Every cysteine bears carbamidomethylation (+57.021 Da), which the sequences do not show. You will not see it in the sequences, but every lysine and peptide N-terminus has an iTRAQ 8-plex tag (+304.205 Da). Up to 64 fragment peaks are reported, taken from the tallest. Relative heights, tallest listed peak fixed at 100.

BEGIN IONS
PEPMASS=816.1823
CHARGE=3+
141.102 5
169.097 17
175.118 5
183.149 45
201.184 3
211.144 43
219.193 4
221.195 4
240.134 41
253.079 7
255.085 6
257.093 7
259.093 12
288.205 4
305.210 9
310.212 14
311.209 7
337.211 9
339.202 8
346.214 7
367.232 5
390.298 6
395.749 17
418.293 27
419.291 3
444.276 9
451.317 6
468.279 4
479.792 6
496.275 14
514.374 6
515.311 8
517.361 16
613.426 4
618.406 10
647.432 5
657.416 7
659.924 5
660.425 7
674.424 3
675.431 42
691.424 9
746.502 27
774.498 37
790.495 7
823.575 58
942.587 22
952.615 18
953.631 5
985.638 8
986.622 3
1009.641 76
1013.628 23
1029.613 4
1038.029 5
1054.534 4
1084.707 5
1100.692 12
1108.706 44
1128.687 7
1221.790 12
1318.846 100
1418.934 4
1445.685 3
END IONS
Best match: IVTGVP(ox)AAVPIVGEPLVLILR (medium)
Peak labels: 175.118: y1 +R, 288.205: y2 +L, 514.374: y4 +LI, 823.575: y7 +PLV, 952.615: y8 +E, 1009.641: y9 +G, 1108.706: y10 +V, 1221.790: y11 +I, 1318.846: y12 +P, 659.924: y12^2, 418.293: b1 +I, 517.361: b2 +V, 618.406: b3 +T, 675.431: b4 +G, 774.498: b5 +V, 1029.613: b8 +P(ox)AA, 1128.687: b9 +V, 657.416: b4-H2O, 390.298: a1, 647.432: a4, 746.502: a5, 1100.692: a9, 183.149: internal PI-CO, 211.144: internal PI, 310.212: internal VPI, 339.202: internal AAVP, 367.232: internal PIVG, 496.275: internal PIVGE, 305.210: whole tag, 660.425: y12^2 M+1

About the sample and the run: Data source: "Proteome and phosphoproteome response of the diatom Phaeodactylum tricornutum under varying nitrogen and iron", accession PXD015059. The analysed material came from Phaeodactylum tricornutum. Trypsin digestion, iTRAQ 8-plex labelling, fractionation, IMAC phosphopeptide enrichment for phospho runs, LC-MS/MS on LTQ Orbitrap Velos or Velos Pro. Conditions of this sample: material: cells. Digestion protease: trypsin. Instrument used: LTQ Orbitrap Velos.